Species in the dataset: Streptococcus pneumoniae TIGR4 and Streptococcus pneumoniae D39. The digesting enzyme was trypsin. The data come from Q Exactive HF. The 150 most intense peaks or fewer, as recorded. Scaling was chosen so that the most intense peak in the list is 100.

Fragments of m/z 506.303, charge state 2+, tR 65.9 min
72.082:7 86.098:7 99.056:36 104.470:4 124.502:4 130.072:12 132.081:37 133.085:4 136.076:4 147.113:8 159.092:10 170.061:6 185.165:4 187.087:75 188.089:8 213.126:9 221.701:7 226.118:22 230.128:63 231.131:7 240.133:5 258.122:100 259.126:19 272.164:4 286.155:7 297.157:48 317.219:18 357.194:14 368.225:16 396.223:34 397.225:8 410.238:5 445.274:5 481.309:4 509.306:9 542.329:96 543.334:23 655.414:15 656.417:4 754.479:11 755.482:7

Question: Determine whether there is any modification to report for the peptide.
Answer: No modification to report.

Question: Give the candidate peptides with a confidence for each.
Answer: AWVIPQAVK
Assignment confidence: confident
Close rivals: -

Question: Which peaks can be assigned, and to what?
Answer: V immonium (72.082); L/I immonium (86.098); y1 (147.113); W immonium (159.092); int. PQ (226.118); a2 (230.128); a2 M+1 (231.131); b2 (258.122); b2 M+1 (259.126); int. WV (286.155); int. PQA (297.157); y3 (317.219); b3 (357.194); int. PQAV (396.223); int. PQAV M+1 (397.225); int. IPQA (410.238); y4 (445.274); y5 (542.329); y5 M+1 (543.334); y6 (655.414); y6 M+1 (656.417); y7 (754.479); y7 M+1 (755.482)

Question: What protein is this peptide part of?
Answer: Maltooligosaccharide ABC transporter solute-binding lipoprotein (malX, P59213, Streptococcus pneumoniae), residues 308 to 316.

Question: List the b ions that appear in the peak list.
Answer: b2 and b3.

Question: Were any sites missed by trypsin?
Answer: Missed cleavages: none.

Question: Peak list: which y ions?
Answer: y1, y3, y4, y5, y6 and y7.